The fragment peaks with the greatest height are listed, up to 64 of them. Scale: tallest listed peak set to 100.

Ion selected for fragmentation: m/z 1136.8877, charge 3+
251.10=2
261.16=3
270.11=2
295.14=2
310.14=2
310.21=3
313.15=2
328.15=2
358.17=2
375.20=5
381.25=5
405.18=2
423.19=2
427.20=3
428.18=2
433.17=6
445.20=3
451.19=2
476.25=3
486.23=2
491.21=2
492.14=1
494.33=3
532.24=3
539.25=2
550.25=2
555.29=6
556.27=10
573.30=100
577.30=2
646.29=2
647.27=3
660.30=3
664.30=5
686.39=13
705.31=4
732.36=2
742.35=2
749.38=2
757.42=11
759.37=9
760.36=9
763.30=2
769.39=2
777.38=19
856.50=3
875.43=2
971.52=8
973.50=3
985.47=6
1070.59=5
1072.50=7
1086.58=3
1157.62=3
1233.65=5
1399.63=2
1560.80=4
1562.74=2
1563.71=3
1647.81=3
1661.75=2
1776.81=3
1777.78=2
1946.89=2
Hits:
* EASYVNIPVIALC[Carbamidomethyl]DTDSPTEYVDVAIPTNNK - 0.99
Mods: carbamidomethylation on C13
Calculated mass: 3407.6443 Da
Precursor error: -0.9 ppm
Bonds covered: 20 of 30
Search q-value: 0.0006
Species: Verticillium dahliae
Precursor neutral mass: 3407.641 Da
Order taken from the database: E1-Y4, P8-V9, L12-D16, T19-E20, N30-K31
Fragment annotation:
y(2)	261.16
y(3)	375.20
y(4)	476.25
y(5)	573.30
y(6)	686.39
y(7)	757.42
y(8)	856.50
y(9)	971.52
y(10)	1070.59
y(11)	1233.65
y(13)^2	732.36
y(14)	1560.80
y(15)	1647.81
b(4)	451.19
b(5)	550.25
b(6)	664.30
b(7)	777.38
b(9)	973.50
b(10)	1086.58
b(11)	1157.62
y(3)-NH3	358.17
y(5)-H2O	555.29
y(5)-NH3	556.27
b(3)-H2O	270.11
b(4)-H2O	433.17
b(5)-H2O	532.24
b(6)-H2O	646.29
b(6)-NH3	647.27
b(7)-H2O	759.37
b(7)-NH3	760.36
a(4)	423.19
a(7)	749.38
int(SY)	251.10
int(PTN-H2O)	295.14
int(PTE-H2O)	310.14
int(IPV)	310.21
int(PTN)	313.15
int(PTE)	328.15
int(PVIA)	381.25
int(PTNN)	427.20
int(C[Carbamidomethyl]DTD)	492.14
int(PVIAL)	494.33
int(PTEYVD)	705.31

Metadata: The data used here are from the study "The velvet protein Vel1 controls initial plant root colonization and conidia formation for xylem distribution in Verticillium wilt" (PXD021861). Sample source (organism): Verticillium dahliae JR2. Enzyme used for proteolysis: trypsin. Measurements were performed with Q Exactive HF as the instrument. These are deconvoluted peaks, so an ion of higher charge, the precursor included, can appear at its 1+ m/z.